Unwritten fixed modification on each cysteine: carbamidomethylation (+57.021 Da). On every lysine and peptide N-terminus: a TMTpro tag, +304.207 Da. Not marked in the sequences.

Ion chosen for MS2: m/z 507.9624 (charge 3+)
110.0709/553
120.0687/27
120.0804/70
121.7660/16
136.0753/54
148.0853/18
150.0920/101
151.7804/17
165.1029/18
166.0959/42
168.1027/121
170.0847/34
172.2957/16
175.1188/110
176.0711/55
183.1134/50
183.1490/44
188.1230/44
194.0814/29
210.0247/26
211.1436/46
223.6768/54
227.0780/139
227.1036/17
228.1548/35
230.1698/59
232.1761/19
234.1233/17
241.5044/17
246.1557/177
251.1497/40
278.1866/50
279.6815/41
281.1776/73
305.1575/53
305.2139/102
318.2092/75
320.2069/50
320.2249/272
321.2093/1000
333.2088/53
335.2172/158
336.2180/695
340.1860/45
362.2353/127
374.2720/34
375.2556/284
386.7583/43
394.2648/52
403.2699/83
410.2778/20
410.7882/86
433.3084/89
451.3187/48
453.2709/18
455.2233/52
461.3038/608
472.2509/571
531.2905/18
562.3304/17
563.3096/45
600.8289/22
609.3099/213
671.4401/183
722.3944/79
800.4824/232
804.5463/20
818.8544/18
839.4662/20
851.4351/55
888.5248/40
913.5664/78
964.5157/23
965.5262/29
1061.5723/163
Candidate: GVPLELHPEAR
Confidence: high
Modified residues: only the fixed ones
Theoretical neutral mass: 1520.8636 Da
Mass error: +1.2 ppm
Bonds covered: 9 of 10
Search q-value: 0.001
Neutral mass: 1520.865 Da
Termini: one end was not made by the enzyme
Order not fixed by the main ion series: P8-E9
Explained peaks:
* 175.1188 = y1
* 246.1557 = y2
* 472.2509 = y4
* 609.3099 = y5
* 305.1575 = y5²⁺
* 722.3944 = y6
* 851.4351 = y7
* 964.5157 = y8
* 1061.5723 = y9
* 531.2905 = y9²⁺
* 362.2353 = b1
* 461.3038 = b2
* 671.4401 = b4
* 800.4824 = b5
* 913.5664 = b6
* 455.2233 = y4-NH3
* 433.3084 = a2
* 183.1490 = int PL-CO
* 211.1436 = int PL
* 227.1036 = int PE
* 251.1497 = int LH
* 340.1860 = int PLE
* 453.2709 = int PLEL
* 110.0709 = Imm-H
* 305.2139 = cleaved tag

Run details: Proteins were proteolysed with trypsin. Mass spectrometer: Orbitrap Exploris 480. Charge deconvolution was applied to those fragments whose charge was readable.